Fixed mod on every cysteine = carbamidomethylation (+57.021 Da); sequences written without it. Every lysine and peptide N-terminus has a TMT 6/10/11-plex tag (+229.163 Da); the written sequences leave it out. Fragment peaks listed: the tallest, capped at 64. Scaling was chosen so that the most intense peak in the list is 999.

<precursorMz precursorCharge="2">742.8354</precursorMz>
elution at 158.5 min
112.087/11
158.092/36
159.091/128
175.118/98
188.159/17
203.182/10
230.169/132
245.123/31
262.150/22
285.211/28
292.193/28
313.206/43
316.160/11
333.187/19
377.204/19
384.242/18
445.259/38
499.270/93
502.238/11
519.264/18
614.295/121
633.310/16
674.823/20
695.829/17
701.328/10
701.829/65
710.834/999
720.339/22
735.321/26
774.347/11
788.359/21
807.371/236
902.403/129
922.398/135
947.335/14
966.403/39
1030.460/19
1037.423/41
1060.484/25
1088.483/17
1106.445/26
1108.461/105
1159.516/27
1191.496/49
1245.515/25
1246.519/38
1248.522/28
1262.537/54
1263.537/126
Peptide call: M(ox)ADDSSNWASR - high
Theoretical neutral mass: 1483.6564 Da
Error: -0.1 ppm
Share of listed intensity explained: 78%
Bond coverage: 10 of 10
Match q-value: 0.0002
Observed mass: 1483.656 Da
Stretches of unproven order: none
Ions assigned: {"112.087": "imm. R-NH3", "158.092": "y1-NH3+", "159.091": "imm. W", "175.118": "y1+", "230.169": "whole tag", "245.123": "y2-NH3+", "262.150": "y2+", "316.160": "y3-NH3+", "333.187": "y3+", "377.204": "b1+", "384.242": "b2-CH4SO+", "499.270": "b3-CH4SO+", "502.238": "y4-NH3+", "519.264": "y4+", "614.295": "b4-CH4SO+", "633.310": "y5+", "701.328": "b5-CH4SO+", "710.834": "precursor-CH4SO++", "720.339": "y6+", "788.359": "b6-CH4SO+", "807.371": "y7+", "902.403": "b7-CH4SO+", "922.398": "y8+", "966.403": "b7+", "1037.423": "y9+", "1088.483": "b8-CH4SO+", "1108.461": "y10+", "1159.516": "b9-CH4SO+"}

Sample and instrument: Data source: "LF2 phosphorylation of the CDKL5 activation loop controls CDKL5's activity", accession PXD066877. The sample was prepared from Chlamydomonas reinhardtii. Experimental condition: method: TMT 6-plex, Q Exactive Plus. Proteolysis was carried out with trypsin. Fragmentation type: HCD.